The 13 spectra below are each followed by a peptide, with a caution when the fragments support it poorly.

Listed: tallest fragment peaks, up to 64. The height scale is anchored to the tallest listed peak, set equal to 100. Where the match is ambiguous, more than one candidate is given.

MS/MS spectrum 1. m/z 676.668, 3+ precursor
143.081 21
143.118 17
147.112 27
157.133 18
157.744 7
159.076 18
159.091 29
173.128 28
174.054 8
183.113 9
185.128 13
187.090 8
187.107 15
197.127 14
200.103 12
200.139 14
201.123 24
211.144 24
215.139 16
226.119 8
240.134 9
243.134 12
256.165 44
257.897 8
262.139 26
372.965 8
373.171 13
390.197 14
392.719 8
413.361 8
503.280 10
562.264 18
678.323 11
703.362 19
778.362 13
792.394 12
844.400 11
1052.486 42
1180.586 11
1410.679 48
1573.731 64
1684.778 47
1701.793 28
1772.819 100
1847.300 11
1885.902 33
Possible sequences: {"AALAQYTEKYE(cam)EALQDK": 0.70}
Ions assigned: 147.112 -> y1; 262.139 -> y2; 390.197 -> y3; 503.280 -> y4; 703.362 -> y6; 1052.486 -> y8; 1180.586 -> y9; 1410.679 -> y11; 1573.731 -> y12; 1701.793 -> y13; 1772.819 -> y14; 1885.902 -> y15; 143.081 -> b2; 256.165 -> b3; 373.171 -> y3-NH3; 187.090 -> y3-NH3 2+; 778.362 -> y12-H2O 2+; 1684.778 -> y13-NH3; 157.133 -> internal-AL-CO; 185.128 -> internal-AL; 200.103 -> internal-AQ

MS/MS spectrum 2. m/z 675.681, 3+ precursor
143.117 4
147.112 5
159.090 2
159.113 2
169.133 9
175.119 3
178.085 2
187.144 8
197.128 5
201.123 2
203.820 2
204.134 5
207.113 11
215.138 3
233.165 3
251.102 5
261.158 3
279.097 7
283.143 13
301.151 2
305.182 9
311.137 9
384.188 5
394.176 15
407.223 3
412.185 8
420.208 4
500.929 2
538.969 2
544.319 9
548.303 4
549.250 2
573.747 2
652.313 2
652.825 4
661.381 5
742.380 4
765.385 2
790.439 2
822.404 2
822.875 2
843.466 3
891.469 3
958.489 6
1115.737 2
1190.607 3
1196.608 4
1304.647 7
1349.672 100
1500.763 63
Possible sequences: {"FYTIPVNGGNATEIKD(cam)TK": 0.30, "FYTIPVNGGNATEIKDTK(cam)": 0.25}
Too few site-determining ions to place the modification firmly.
Ions assigned, assuming the first: 147.112 -> y1; 420.208 -> y3; 548.303 -> y4; 661.381 -> y5; 790.439 -> y6; 891.469 -> y7; 1190.607 -> y11; 1304.647 -> y12; 652.825 -> y12 2+; 1500.763 -> y14; 311.137 -> b2; 412.185 -> b3; 742.380 -> y14-NH3 2+; 394.176 -> b3-H2O; 283.143 -> a2; 384.188 -> a3; 169.133 -> internal-PV-CO; 187.144 -> internal-TI-CO; 197.128 -> internal-PV; 215.138 -> internal-TI; 301.151 -> internal-KD(cam)

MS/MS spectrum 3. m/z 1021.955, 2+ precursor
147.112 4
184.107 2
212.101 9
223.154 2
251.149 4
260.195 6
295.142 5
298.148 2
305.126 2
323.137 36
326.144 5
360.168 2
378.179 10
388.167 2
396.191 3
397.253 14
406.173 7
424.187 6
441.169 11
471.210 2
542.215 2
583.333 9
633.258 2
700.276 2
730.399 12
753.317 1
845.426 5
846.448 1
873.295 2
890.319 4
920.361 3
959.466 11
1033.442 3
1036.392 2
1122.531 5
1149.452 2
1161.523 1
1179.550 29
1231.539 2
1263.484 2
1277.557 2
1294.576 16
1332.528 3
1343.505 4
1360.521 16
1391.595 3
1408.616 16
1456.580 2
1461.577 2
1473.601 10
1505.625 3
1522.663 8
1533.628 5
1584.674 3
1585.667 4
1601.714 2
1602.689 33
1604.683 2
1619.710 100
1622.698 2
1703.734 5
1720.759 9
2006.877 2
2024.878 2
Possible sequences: {"(fo)-FFTPNNDGYNDFWHIK": 0.85}
Chemical formula: C97H123N23O27
Bonds covered: 14 of 15
Protein's organism: Flavobacterium johnsoniae
Ions assigned: 147.112 -> y1; 260.195 -> y2; 397.253 -> y3; 583.333 -> y4; 730.399 -> y5; 845.426 -> y6; 959.466 -> y7; 1122.531 -> y8; 1179.550 -> y9; 1294.576 -> y10; 1408.616 -> y11; 1522.663 -> y12; 1619.710 -> y13; 1720.759 -> y14; 323.137 -> b2; 424.187 -> b3; 1277.557 -> y10-NH3; 1391.595 -> y11-NH3; 1505.625 -> y12-NH3; 753.317 -> y12-NH3 2+; 1601.714 -> y13-H2O; 1602.689 -> y13-NH3; 1703.734 -> y14-NH3; 305.126 -> b2-H2O; 406.173 -> b3-H2O; 295.142 -> a2; 396.191 -> a3; 184.107 -> internal-PN-CO; 212.101 -> internal-PN; 223.154 -> internal-HI-CO; 251.149 -> internal-HI; 326.144 -> internal-PNN; 441.169 -> internal-PNND; 471.210 -> internal-FWH

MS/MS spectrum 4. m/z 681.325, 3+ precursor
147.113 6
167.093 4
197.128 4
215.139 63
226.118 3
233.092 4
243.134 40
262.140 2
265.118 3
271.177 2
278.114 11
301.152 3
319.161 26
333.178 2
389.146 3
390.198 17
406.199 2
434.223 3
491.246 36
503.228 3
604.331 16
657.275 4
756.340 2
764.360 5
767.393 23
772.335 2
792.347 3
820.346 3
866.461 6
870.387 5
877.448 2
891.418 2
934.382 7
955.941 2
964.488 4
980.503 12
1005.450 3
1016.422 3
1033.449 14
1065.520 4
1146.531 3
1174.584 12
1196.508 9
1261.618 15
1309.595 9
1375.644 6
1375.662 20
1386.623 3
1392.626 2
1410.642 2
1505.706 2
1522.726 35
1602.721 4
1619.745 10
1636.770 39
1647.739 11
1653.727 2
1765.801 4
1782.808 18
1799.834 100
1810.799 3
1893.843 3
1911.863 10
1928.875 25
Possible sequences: no confident match

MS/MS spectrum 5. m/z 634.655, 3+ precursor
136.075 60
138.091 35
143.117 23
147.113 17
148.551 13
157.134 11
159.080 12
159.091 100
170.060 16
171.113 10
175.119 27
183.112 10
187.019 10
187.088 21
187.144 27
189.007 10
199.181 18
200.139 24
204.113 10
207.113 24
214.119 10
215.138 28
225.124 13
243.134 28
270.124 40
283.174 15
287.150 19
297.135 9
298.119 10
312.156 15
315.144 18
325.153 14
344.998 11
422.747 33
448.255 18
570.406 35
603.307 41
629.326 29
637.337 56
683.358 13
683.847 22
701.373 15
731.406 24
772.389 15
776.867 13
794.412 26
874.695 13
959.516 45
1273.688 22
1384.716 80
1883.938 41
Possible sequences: {"QWWQTNVDIKE(cam)LER": 0.40, "QWWQTNVDIKELE(cam)R": 0.35}
Too few site-determining ions to place the modification firmly.
Ions assigned, assuming the first: 175.119 -> y1; 603.307 -> y4; 731.406 -> y5; 422.747 -> y6 2+; 959.516 -> y7; 1273.688 -> y10; 637.337 -> y10 2+; 701.373 -> y11 2+; 794.412 -> y12 2+; 315.144 -> b2; 1384.716 -> y11-NH3; 297.135 -> b2-H2O; 298.119 -> b2-NH3; 287.150 -> a2; 214.119 -> internal-NV; 215.138 -> internal-LE-CO; 225.124 -> internal-LE-H2O; 243.134 -> internal-LE; 159.091 -> imm. W

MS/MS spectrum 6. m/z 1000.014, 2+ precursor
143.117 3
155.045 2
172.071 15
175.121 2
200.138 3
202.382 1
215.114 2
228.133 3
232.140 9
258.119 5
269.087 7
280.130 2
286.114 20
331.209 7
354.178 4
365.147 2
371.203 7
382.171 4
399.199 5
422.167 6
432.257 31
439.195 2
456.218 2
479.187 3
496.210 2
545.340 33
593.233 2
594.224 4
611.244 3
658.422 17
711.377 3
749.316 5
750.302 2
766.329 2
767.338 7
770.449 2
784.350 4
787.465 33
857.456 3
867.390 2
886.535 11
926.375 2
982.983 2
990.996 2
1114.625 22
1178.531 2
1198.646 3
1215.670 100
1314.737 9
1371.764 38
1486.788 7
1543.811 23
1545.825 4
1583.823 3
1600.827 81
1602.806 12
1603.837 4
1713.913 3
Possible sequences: no reliable match

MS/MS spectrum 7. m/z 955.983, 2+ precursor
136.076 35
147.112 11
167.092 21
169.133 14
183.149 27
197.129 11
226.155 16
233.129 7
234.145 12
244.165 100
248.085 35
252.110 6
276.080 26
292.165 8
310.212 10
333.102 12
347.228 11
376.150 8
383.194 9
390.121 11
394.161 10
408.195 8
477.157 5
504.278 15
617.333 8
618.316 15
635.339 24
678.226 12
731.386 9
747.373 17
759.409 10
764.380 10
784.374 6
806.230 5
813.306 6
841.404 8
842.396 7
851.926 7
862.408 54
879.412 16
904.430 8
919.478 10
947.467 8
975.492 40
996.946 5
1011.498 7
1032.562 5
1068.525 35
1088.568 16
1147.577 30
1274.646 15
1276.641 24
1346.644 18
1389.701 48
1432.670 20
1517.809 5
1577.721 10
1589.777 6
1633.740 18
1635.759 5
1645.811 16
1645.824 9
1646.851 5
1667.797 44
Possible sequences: {"(fo)-TTYKLEDLSTITSADPK": 0.80}
Ions assigned: 147.112 -> y1; 244.165 -> y2; 618.316 -> y6; 731.386 -> y7; 919.478 -> y9; 1032.562 -> y10; 1147.577 -> y11; 1276.641 -> y12; 1389.701 -> y13; 1517.809 -> y14; 759.409 -> y14 2+; 394.161 -> b3; 635.339 -> b5; 764.380 -> b6; 879.412 -> b7; 1667.797 -> b15; 226.155 -> y2-H2O; 376.150 -> b3-H2O; 617.333 -> b5-H2O; 947.467 -> parent-NH3 2+; 292.165 -> internal-YK; 136.076 -> imm. Y

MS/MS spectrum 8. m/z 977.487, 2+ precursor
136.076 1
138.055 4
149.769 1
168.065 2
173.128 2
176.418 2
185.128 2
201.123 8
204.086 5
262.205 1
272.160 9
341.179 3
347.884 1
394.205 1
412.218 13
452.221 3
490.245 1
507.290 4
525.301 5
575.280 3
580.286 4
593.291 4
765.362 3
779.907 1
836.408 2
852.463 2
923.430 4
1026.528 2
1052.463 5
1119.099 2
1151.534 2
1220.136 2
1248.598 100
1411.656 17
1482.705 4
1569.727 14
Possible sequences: no peptide assigned

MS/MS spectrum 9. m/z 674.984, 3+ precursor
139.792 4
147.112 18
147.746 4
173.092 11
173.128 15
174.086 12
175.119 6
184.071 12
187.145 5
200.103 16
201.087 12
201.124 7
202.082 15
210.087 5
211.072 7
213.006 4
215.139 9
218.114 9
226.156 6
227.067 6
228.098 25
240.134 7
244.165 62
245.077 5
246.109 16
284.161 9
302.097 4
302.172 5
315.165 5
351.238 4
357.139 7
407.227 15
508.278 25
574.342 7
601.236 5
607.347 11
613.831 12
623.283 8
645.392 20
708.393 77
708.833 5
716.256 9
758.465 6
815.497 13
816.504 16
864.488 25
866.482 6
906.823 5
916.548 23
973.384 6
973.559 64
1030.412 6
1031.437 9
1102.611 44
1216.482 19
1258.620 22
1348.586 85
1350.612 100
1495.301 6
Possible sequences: {"NSIGH(cam)GYEDEGVTVTYPK": 0.50, "NSIGHGYED(cam)EGVTVTYPK": 0.10, "NSIGHGYE(cam)DEGVTVTYPK": 0.10}
Too few site-determining ions to place the modification firmly.
Ions assigned, assuming the first: 147.112 -> y1; 244.165 -> y2; 407.227 -> y3; 508.278 -> y4; 607.347 -> y5; 708.393 -> y6; 864.488 -> y8; 202.082 -> b2; 315.165 -> b3; 623.283 -> b6; 1030.412 -> b9; 1216.482 -> b11; 226.156 -> y2-H2O; 184.071 -> b2-H2O; 174.086 -> a2; 284.161 -> internal-TVT-H2O; 302.097 -> internal-DEG; 302.172 -> internal-TVT

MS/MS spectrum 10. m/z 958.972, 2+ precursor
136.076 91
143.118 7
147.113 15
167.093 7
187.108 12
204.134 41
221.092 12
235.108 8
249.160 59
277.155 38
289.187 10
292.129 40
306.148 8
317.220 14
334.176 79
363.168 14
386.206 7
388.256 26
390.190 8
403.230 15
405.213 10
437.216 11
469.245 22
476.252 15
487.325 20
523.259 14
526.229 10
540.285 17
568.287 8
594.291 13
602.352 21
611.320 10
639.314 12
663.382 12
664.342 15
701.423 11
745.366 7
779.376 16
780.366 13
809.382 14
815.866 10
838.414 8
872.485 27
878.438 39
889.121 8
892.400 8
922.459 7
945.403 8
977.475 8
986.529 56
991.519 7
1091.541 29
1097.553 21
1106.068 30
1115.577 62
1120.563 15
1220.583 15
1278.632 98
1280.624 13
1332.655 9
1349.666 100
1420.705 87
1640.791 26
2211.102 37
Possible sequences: no confident match

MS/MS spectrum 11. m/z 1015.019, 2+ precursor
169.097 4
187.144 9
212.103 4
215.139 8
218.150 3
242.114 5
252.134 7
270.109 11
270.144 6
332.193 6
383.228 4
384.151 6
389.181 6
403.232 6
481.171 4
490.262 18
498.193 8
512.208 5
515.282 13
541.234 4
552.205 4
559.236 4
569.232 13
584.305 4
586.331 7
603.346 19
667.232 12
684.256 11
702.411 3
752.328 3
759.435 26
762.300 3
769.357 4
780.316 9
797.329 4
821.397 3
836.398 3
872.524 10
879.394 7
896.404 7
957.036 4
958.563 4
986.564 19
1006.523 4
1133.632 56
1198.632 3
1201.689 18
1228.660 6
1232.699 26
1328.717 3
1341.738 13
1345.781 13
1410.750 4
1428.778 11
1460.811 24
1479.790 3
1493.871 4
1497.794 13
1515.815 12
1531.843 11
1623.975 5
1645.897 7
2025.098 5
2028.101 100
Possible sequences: {"D(cam)PNNADLVFNLGVLSANAK": 0.70}
Ions assigned: 218.150 -> y2; 332.193 -> y3; 403.232 -> y4; 490.262 -> y5; 603.346 -> y6; 702.411 -> y7; 759.435 -> y8; 872.524 -> y9; 986.564 -> y10; 1133.632 -> y11; 1232.699 -> y12; 1345.781 -> y13; 1460.811 -> y14; 1531.843 -> y15; 1645.897 -> y16; 270.109 -> b2; 384.151 -> b3; 498.193 -> b4; 569.232 -> b5; 684.256 -> b6; 896.404 -> b8; 481.171 -> b4-NH3; 552.205 -> b5-NH3; 667.232 -> b6-NH3; 780.316 -> b7-NH3; 242.114 -> a2; 541.234 -> a5; 212.103 -> internal-PN; 512.208 -> internal-PNNAD

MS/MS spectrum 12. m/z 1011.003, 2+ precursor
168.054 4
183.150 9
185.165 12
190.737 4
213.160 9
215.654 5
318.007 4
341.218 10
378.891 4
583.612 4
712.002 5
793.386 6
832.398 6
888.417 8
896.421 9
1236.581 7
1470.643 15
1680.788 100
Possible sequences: {"VLQPLSM(ox)TENVNNFD(cam)VK": 0.35}
Ions assigned: 793.386 -> y6; 1236.581 -> y10; 1470.643 -> y12; 1680.788 -> y14; 213.160 -> b2; 341.218 -> b3; 896.421 -> y15-NH3 2+; 185.165 -> a2

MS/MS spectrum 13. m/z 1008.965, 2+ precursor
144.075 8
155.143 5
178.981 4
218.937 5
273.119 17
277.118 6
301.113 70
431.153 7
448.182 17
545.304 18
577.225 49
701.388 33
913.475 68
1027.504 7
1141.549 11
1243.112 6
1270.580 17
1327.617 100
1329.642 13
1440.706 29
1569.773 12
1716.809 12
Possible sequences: {"(cam)-NEFEIGENNPDGVLQER": 0.50, "NE(cam)FEIGENNPDGVLQER": 0.25}
Too few site-determining ions to place the modification firmly.
Ions assigned, assuming the first: 545.304 -> y4; 701.388 -> y6; 913.475 -> y8; 1027.504 -> y9; 1141.549 -> y10; 1270.580 -> y11; 1327.617 -> y12; 1440.706 -> y13; 1569.773 -> y14; 1716.809 -> y15; 301.113 -> b2; 448.182 -> b3; 577.225 -> b4; 431.153 -> b3-NH3; 144.075 -> a1; 273.119 -> a2; 277.118 -> internal-EF

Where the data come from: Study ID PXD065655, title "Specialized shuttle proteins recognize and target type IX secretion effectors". Sampled organism(s): Flavobacterium johnsoniae. For digestion, trypsin was used. Instrument = Q Exactive Plus. Note that fragments of known charge are reported as if singly charged.